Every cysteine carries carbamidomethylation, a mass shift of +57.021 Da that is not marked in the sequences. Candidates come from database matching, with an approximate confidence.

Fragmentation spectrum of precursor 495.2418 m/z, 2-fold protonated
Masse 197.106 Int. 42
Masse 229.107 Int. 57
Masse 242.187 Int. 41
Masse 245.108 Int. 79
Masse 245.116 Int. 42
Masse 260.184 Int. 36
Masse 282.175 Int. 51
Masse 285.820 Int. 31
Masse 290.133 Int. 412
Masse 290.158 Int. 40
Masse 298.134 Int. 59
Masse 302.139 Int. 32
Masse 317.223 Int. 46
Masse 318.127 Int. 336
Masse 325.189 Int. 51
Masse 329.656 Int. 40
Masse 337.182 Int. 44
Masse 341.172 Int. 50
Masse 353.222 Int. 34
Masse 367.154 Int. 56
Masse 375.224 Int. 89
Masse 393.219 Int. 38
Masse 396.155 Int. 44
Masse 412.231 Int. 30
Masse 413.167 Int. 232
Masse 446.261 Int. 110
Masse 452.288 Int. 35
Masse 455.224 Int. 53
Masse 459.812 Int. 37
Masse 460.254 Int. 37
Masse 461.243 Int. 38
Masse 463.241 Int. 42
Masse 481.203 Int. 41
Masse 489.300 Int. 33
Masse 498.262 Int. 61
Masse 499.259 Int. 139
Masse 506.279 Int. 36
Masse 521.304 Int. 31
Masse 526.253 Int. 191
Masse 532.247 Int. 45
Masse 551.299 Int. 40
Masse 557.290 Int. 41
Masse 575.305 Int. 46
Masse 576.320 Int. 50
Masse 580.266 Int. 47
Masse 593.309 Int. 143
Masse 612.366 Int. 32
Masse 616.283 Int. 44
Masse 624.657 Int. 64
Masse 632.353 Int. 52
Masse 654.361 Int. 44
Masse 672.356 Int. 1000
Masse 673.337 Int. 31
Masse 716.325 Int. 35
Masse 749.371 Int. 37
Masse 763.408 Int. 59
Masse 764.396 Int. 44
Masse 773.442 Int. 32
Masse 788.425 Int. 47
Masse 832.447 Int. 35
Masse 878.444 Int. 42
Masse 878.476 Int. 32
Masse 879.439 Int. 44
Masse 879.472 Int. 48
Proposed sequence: MWPEADLK
Probability correct: 0.99
Modifications: none; Chemical formula: C45H68N10O13S; Calculated mass: 988.4688 Da; Mass error: +0.2 ppm; Bonds covered: 4 of 7; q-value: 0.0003; Protein: Proline iminopeptidase (pip, Q57F44); Residues: 282-289; Precursor neutral mass: 988.469 Da; Stretches of unproven order: M1-W2, D6-K8
Peak annotations: 242.187: y2-H2O, 290.133: a2, 318.127: b2, 375.224: y3, 413.167: int. PEAD, 446.261: y4, 526.253: int. PEADL, 557.290: y5-H2O, 575.305: y5, 672.356: y6

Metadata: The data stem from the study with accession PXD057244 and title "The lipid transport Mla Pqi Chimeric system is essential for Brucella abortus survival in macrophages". The specimen is from Brucella abortus. Digestion enzyme: trypsin. Measurements were performed with timsTOF Pro as the instrument.